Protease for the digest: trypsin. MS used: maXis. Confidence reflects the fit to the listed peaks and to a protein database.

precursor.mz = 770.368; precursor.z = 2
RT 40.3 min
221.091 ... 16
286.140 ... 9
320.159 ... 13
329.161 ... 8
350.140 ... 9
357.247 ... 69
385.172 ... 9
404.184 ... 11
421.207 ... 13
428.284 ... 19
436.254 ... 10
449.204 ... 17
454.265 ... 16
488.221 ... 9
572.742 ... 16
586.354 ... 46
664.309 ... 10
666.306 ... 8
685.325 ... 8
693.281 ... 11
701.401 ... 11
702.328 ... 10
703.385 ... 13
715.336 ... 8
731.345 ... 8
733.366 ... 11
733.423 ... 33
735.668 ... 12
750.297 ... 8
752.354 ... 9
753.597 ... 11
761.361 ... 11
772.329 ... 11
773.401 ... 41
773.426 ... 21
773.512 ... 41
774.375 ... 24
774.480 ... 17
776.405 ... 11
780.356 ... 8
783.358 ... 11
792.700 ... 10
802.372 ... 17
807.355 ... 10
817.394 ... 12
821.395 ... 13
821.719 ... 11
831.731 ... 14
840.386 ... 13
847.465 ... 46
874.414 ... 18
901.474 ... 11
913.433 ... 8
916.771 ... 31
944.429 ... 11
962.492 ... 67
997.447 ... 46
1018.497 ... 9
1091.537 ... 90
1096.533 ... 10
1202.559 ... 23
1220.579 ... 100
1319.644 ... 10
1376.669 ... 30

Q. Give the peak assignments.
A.
  357.247 y3
  428.284 y4
  586.354 y6
  733.423 y7
  847.465 y8
  962.492 y9
  1091.537 y10
  1220.579 y11
  1319.644 y12
  1376.669 y13
  221.091 b2
  320.159 b3
  449.204 b4
  693.281 b6
  1202.559 y11-18
  421.207 a4
  761.361 prec-18^2
  286.140 int(GVE)

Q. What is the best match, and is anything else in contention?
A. {"YGVEEN(+0.98)NFGTAPLK": "firm"}